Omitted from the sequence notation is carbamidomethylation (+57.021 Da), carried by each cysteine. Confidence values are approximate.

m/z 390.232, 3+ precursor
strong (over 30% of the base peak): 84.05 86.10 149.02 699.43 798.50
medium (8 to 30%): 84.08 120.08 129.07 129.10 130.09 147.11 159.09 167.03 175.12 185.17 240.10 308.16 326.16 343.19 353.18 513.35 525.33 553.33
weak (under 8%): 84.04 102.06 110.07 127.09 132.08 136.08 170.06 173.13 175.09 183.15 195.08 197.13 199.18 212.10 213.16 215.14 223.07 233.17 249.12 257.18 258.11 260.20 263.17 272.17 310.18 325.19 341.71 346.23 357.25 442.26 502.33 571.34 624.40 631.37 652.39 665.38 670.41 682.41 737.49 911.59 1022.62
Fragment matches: 147.11 y1 +K, 260.20 y2 +I, 357.25 y3 +P, 513.35 y4 +R, 257.18 y4^2, 699.43 y5 +W, 798.50 y6 +V, 911.59 y7 +L, 258.11 b2 +EQ, 129.10 y1-H2O, 130.09 y1-NH3, 682.41 y5-NH3, 341.71 y5-NH3^2, 1022.62 y8-NH3, 240.10 b2-H2O, 353.18 b3-H2O, 102.06 a1, 185.17 int LV-CO, 213.16 int LV, 343.19 int WR, 442.26 int VWR, 553.33 int WRPI, 84.05 Imm-E-H2O, 84.08 Imm-K-NH3, 86.10 Imm-L/I, 159.09 Imm-W
Top candidate: EQLVWRPIK - very high, 99%
PTMs: none
Molecular formula: C55H89N15O13
Calculated mass: 1167.6764 Da
Matched intensity: 61%
Protein: Uncharacterized protein (SMACR_06580, A0A8S8ZPQ5)
Taxon: Sordaria macrospora
Measured neutral mass: 1167.674 Da

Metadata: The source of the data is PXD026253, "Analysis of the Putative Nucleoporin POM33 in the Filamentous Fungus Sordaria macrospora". The sample originates from Sordaria macrospora. Conditions of this sample: material: mycelium; medium: biomalt maize medium (BMM), liquid; time: 3 days growth; extract: anti-TagRFP-T pulldown, in-gel tryptic digest. The proteins had been digested by trypsin. Mass spectrometer used: Q Exactive HF. These are deconvoluted peaks, so an ion of higher charge, the precursor included, can appear at its 1+ m/z.